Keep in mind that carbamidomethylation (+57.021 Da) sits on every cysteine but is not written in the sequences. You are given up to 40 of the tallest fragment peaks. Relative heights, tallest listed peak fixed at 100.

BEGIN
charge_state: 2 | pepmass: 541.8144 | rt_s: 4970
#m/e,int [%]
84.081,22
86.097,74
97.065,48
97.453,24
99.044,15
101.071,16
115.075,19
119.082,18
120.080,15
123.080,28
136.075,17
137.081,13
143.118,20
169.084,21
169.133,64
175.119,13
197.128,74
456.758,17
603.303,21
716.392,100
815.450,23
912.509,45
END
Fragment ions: 175.119 y1, 603.303 y5, 716.392 y6, 815.450 y7, 912.509 y8, 456.758 y8++, 143.118 a2, 169.133 internal-PV-CO, 197.128 internal-PV, 86.097 L/I immonium
Call: GIPVLVEAER, very strong
Modified residues: none; Precursor mass error: +1.0 ppm; Intensity explained: 64%; Cleavages seen: 5 of 9; Species: Chlamydomonas reinhardtii; Neutral mass: 1081.614 Da; Order not fixed by the main ion series: G1-I2, V6-E9

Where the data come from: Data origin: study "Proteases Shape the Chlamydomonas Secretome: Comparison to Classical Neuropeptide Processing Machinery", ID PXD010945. Organism(s): Chlamydomonas reinhardtii. Enzymatic digestion was performed using trypsin. Instrument = Orbitrap Fusion.